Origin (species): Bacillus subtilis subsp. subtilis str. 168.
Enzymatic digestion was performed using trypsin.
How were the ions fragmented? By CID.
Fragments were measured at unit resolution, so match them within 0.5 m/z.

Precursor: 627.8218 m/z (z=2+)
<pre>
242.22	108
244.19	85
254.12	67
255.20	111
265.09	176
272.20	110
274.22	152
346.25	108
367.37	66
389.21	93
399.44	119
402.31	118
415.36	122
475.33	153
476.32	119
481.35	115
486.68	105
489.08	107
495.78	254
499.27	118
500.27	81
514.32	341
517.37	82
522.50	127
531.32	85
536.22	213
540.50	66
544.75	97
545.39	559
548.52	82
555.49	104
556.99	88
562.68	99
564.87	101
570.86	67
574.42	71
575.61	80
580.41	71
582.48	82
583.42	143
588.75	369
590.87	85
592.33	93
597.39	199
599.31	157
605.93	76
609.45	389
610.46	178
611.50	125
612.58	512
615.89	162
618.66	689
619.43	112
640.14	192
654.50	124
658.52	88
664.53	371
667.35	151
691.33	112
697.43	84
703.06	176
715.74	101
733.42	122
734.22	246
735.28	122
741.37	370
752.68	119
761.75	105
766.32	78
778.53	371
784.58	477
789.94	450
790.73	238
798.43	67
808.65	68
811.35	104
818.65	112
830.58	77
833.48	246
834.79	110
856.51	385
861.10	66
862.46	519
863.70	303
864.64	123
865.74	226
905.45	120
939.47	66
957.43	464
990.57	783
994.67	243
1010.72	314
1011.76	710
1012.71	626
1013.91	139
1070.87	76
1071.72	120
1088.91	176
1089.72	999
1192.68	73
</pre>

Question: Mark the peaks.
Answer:
- 265.09: y2
- 540.50: y4
- 597.39: y5
- 654.50: y6
- 741.37: y7
- 856.51: y8
- 957.43: y9
- 514.32: b5
- 658.52: b7
- 862.46: b9
- 990.57: b10
- 1089.72: b11
- 580.41: y5-NH3
- 939.47: y9-H2O
- 697.43: b8-H2O
- 618.66: prec-H2O²⁺

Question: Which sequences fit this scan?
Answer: AILTDSGGFQVF (99%)

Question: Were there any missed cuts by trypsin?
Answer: No missed cleavages.